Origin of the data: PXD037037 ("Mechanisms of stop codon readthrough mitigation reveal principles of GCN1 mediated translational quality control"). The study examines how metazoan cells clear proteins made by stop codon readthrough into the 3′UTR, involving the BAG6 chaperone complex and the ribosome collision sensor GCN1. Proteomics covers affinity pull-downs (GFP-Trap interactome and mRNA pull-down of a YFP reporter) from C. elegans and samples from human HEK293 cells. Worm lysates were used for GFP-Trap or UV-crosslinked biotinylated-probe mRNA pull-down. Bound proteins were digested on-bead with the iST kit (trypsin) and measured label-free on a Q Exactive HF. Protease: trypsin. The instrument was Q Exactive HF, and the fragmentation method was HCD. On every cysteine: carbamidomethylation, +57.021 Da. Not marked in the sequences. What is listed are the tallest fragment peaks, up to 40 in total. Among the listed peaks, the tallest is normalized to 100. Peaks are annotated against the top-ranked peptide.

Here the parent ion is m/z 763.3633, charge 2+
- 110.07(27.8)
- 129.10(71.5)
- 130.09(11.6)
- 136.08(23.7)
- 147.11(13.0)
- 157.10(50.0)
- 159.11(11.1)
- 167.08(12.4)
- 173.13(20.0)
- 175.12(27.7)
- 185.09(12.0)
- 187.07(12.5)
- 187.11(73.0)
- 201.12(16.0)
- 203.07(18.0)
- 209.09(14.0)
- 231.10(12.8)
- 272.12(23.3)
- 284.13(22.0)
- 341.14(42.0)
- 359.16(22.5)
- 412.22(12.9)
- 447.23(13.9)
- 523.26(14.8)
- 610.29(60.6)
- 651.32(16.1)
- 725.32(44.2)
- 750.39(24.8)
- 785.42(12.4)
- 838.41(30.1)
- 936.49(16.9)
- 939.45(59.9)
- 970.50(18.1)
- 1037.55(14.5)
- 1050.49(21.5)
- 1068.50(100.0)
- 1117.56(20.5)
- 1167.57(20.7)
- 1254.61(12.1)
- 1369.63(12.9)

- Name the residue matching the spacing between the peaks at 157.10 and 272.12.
  The spacing of 115.02 matches aspartate (D), whose residue mass is 115.03.

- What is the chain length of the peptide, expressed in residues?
  14 residues.

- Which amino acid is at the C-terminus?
  Arginine, symbol R.

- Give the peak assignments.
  {"175.12": "y1 +R", "447.23": "y4 +NTG", "610.29": "y5 +Y", "725.32": "y6 +D", "838.41": "y7 +L", "939.45": "y8 +T", "1068.50": "y9 +E", "1167.57": "y10 +V", "1369.63": "y12 +DS", "157.10": "b2 +GV", "272.12": "b3 +D", "359.16": "b4 +S", "1050.49": "y9-H2O", "341.14": "b4-H2O", "129.10": "a2", "159.11": "internal SV-CO", "187.11": "internal SV", "203.07": "internal DS", "231.10": "internal ET", "136.08": "Y immonium"}

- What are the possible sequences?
  GVDSVETLDYNTGR
Assignment confidence: 0.99